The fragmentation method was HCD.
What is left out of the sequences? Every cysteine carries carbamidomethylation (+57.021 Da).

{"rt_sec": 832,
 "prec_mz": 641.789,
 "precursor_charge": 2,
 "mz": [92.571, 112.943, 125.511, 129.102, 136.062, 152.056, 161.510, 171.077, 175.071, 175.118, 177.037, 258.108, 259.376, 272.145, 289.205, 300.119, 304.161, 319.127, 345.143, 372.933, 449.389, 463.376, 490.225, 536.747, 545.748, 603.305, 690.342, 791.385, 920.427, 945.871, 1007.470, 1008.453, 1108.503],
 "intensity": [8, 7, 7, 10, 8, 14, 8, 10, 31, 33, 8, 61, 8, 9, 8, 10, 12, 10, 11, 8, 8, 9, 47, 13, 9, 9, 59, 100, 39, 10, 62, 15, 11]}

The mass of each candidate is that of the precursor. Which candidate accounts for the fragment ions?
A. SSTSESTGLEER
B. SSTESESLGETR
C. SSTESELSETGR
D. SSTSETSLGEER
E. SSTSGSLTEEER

Selected: D, SSTSETSLGEER.

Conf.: very high, 99%
Peaks accounted for: 175.07 b2, 175.12 y1, 258.11 b3-H2O, 304.16 y2, 345.14 b4-H2O, 490.23 y4, 545.75 y10-H2O^2+, 603.31 y5, 690.34 y6, 791.39 y7, 920.43 y8, 1007.47 y9, 1108.50 y10